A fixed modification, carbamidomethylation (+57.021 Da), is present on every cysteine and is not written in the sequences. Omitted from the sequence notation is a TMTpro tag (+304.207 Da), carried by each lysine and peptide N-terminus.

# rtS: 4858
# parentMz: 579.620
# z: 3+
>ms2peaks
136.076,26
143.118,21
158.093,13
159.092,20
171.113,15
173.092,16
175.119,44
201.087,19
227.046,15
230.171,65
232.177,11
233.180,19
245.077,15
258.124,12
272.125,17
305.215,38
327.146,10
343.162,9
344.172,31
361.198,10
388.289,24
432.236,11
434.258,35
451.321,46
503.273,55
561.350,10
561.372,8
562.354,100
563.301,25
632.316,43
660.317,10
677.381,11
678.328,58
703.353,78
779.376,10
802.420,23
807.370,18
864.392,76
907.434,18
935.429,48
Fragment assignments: 143.118 [int(AV-CO)], 158.093 [y_1-NH3], 159.092 [imm. W], 171.113 [int(AV)], 173.092 [int(AE-CO)], 175.119 [y_1], 201.087 [int(AE)], 245.077 [int(ED)], 258.124 [int(AW)], 272.125 [int(AEA)], 305.215 [tag ion], 343.162 [int(AEAA)], 344.172 [y_2-NH3], 361.198 [y_2], 432.236 [y_3], 434.258 [b_1], 503.273 [y_4], 563.301 [b_2], 632.316 [y_5], 660.317 [b_3-H2O], 678.328 [b_3], 703.353 [y_6], 779.376 [a_4], 802.420 [y_7], 807.370 [b_4], 864.392 [b_5], 907.434 [a_6], 935.429 [b_6]
Putative peptide: EEDEGAVAEAAWR
Est. probability: 0.99
Close rivals: none
PTMs: only the fixed ones | Theoretical neutral mass: 1735.8338 Da | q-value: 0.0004 | Protein's organism: Rattus norvegicus

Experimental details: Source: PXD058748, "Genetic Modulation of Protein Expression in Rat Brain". The sample under study is from Rattus norvegicus. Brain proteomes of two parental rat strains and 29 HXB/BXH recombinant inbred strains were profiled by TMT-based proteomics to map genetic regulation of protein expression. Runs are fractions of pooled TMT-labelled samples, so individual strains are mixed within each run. Recorded for this sample: material: whole brain. Digestion enzyme: trypsin. MS/MS on Orbitrap Fusion, fragmentation by HCD.